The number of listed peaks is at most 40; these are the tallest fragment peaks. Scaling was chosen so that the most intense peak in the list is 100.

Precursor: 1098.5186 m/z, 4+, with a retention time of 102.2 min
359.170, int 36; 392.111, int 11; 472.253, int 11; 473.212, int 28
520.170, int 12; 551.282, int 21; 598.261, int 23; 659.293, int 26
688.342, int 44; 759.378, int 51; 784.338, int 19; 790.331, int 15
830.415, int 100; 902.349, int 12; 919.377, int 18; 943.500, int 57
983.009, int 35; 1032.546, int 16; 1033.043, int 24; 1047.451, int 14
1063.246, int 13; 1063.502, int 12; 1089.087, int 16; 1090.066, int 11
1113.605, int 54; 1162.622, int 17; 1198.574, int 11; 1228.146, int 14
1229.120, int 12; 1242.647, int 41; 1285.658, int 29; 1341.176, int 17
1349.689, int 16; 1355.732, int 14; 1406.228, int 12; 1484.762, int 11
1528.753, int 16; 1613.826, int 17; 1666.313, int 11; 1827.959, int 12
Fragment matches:
  551.282 y_4
  688.342 y_5
  759.378 y_6
  830.415 y_7
  943.500 y_8
  472.253 y_8 2+
  1113.605 y_10
  1242.647 y_11
  1355.732 y_12
  1484.762 y_13
  1613.826 y_14
  1827.959 y_16
  983.009 y_17 2+
  1032.546 y_18 2+
  1089.087 y_19 2+
  1162.622 y_20 2+
  1228.146 y_21 2+
  1285.658 y_22 2+
  1349.689 y_23 2+
  1406.228 y_24 2+
  1341.176 y_23-NH3 2+
  598.261 b_6-NH3
  784.338 b_7-NH3
  359.170 internal PFN
  392.111 internal M[Oxidation]ED
  473.212 internal PFNN
  659.293 internal PFNNW
  790.331 internal PFNNWM
  1033.043 y_18 2+ iso1
Likeliest peptide: AAPFNNWMEGAM[Oxidation]EDLQDMFIVHTIEEIEGLIAAHEQFK
Reliability: 50%
Other possibilities: AAPFNNWM[Oxidation]EGAMEDLQDMFIVHTIEEIEGLIAAHEQFK, 45%
Precursor neutral mass: 4390.045 Da

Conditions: Biological source: Xenopus laevis. Peptides were produced with trypsin as the protease. Which instrument? Q Exactive Plus.